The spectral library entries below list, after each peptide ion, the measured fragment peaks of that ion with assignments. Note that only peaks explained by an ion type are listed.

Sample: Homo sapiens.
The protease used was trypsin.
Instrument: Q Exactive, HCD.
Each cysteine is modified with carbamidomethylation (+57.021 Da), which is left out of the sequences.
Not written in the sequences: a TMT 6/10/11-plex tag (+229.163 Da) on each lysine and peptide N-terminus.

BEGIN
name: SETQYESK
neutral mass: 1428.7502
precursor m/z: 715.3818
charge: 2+
m/z	Rel. Int.	annotation
136.076	25	immonium Y
230.170	999	cleaved tag
289.207	86	a(1)
317.203	287	b(1)
376.275	272	y(1)
418.250	325	a(2)
446.245	544	b(2)
463.308	569	y(2)
519.296	48	a(3)
529.282	45	b(3)-H2O
547.293	149	b(3)
592.349	275	y(3)
647.355	52	a(4)
675.350	393	b(4)
706.375	151	precursor-H2O(2+)
755.413	340	y(4)
810.418	73	a(5)
838.411	243	b(5)
883.466	171	y(5)
939.459	66	a(6)
967.462	270	b(6)
984.516	219	y(6)
1054.486	132	b(7)
1113.571	80	y(7)
END
Conf.: 0.99

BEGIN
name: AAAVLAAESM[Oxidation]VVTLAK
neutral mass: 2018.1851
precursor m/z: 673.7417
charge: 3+
m/z	Rel. Int.	annotation
230.170	999	cleaved tag
242.150	54	internal AAV
256.166	72	internal LAA
273.212	54	a(1)
301.208	87	b(1)
372.245	100	b(2)
376.276	530	y(1)
443.283	120	b(3)
447.313	247	y(2)
542.350	383	b(4)
560.397	130	y(3)
652.404	56	precursor-CH4SO(3+)
655.435	282	b(5)
661.445	516	y(4)
726.471	244	b(6)
760.514	92	y(5)
797.509	140	b(7)
926.552	55	b(8)
1013.578	50	b(9)
END
Conf.: 0.90

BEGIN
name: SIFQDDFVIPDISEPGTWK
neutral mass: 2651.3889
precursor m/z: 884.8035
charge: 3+
m/z	Rel. Int.	annotation
120.082	327	immonium F
155.082	47	internal PG
159.092	31	immonium W
185.093	80	internal PD-CO
199.072	17	internal SE-H2O
201.124	36	internal IS
213.088	505	internal PD
217.083	21	internal SE
230.171	241	cleaved tag
238.119	16	internal PGT-H2O
256.130	42	internal PGT
276.136	16	internal FQ
289.208	22	a(1)
298.141	26	internal DIS-H2O
316.151	14	internal DIS
317.204	115	b(1)
326.172	141	internal IPD
359.121	30	internal QDD
376.277	316	y(1)
378.131	16	internal DDF
400.238	42	y(5)-H2O(2+)
402.293	60	a(2)
409.243	59	y(5)(2+)
412.277	17	b(2)-H2O
413.205	52	internal PDIS
430.288	256	b(2)
506.191	24	internal FQDD
542.250	35	internal PDISE
549.363	27	a(3)
562.357	225	y(2)
577.357	239	b(3)
645.395	16	y(3)-H2O
663.406	116	y(3)
677.422	30	a(4)
702.418	21	y(4)-H2O
705.416	136	b(4)
720.427	152	y(4)
799.470	60	y(5)-H2O
817.480	999	y(5)
820.444	171	b(5)
917.464	20	b(6)-H2O
918.444	19	b(6)-NH3
928.512	44	y(6)-H2O
935.471	953	b(6)
946.524	53	y(6)
1015.543	17	y(7)-H2O
1033.556	129	y(7)
1054.545	133	a(7)
1082.540	594	b(7)
1146.640	43	y(8)
1153.615	87	a(8)
1163.600	17	b(8)-H2O
1181.609	420	b(8)
1261.668	19	y(9)
1266.700	17	a(9)
1294.694	138	b(9)
1340.709	23	y(10)-H2O
1358.721	156	y(10)
END
Conf.: 0.99

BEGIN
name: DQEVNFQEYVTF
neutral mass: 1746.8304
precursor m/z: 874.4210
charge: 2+
m/z	Rel. Int.	annotation
120.081	347	immonium F
136.076	320	immonium Y
166.086	74	y(1)
173.128	33	internal VT-CO
183.113	12	internal VT-H2O
201.124	77	internal VT
214.118	29	internal VN
230.113	34	internal QE-CO
230.170	64	cleaved tag
234.124	51	internal NF-CO
235.144	80	internal YV-CO
240.097	44	internal QE-H2O
249.123	33	y(2)-H2O
258.108	151	internal QE
262.119	53	internal NF
263.139	18	internal YV
265.118	67	internal EY-CO
267.134	150	y(2)
276.134	124	internal FQ
293.113	32	internal EY
345.197	125	b(1)
361.187	12	internal VNF
364.186	11	internal YVT
390.177	35	internal NFQ
405.176	53	internal FQE
445.261	30	a(2)
473.255	124	b(2)
574.302	87	a(3)
602.298	668	b(3)
673.372	96	a(4)
683.355	40	b(4)-H2O
701.367	515	b(4)
787.415	54	a(5)
797.398	17	b(5)-H2O
798.383	34	b(5)-NH3
815.409	999	b(5)
934.485	130	a(6)
944.469	12	b(6)-H2O
962.478	336	b(6)
1062.536	57	a(7)
1073.510	38	b(7)-NH3
1090.537	206	b(7)
1191.580	47	a(8)
1202.550	56	b(8)-NH3
1219.578	305	b(8)
1354.643	17	a(9)
1382.637	14	b(9)
END
Conf.: 0.99